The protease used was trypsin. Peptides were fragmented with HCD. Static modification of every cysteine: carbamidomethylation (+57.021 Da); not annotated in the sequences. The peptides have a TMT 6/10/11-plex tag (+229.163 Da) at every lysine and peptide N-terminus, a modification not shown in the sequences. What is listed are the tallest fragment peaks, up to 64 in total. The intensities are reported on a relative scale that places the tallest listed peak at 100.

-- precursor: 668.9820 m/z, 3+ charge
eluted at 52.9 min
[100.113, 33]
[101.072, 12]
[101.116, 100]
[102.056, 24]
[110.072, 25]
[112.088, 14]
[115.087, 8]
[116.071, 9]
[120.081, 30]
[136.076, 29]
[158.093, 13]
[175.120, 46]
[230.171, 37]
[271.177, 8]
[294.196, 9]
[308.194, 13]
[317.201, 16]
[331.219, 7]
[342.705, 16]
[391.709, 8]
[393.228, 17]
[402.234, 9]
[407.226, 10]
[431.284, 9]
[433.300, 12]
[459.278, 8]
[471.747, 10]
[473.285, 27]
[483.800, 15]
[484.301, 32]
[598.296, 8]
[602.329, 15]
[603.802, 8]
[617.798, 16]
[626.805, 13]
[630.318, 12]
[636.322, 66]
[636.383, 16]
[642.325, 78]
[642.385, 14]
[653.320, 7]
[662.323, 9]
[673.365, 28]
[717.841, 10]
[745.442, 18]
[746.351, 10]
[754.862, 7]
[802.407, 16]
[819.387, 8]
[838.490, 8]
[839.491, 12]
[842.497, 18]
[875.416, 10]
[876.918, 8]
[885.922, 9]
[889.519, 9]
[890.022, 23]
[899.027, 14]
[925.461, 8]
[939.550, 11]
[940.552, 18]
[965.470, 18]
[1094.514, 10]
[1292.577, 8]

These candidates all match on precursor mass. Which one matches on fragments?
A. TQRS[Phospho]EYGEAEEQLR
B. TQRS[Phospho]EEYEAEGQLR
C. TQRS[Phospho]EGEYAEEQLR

Candidate B: TQRS[Phospho]EEYEAEGQLR. Matched b and y ions per candidate: 5 for A, 10 for B and 5 for C.

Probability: 99%
Annotated peaks: 101.072 = imm. Q | 102.056 = imm. E | 112.088 = imm. R-NH3 | 136.076 = imm. Y | 158.093 = y1-NH3 | 175.120 = y1 | 230.171 = whole tag | 271.177 = y2-NH3 | 308.194 = b3^2 | 331.219 = b1 | 342.705 = b4-H3PO4^2 | 407.226 = b5-H3PO4^2 | 431.284 = a2 | 459.278 = b2 | 471.747 = b6-H3PO4^2 | 473.285 = y4 | 602.329 = y5 | 617.798 = b8-H3PO4^2 | 636.322 = parent-H3PO4^3 | 653.320 = b9-H3PO4^2 | 673.365 = y6 | 717.841 = b10-H3PO4^2 | 746.351 = b11-H3PO4^2 | 802.407 = y7 | 965.470 = y8 | 1094.514 = y9 | 1292.577 = y11-H3PO4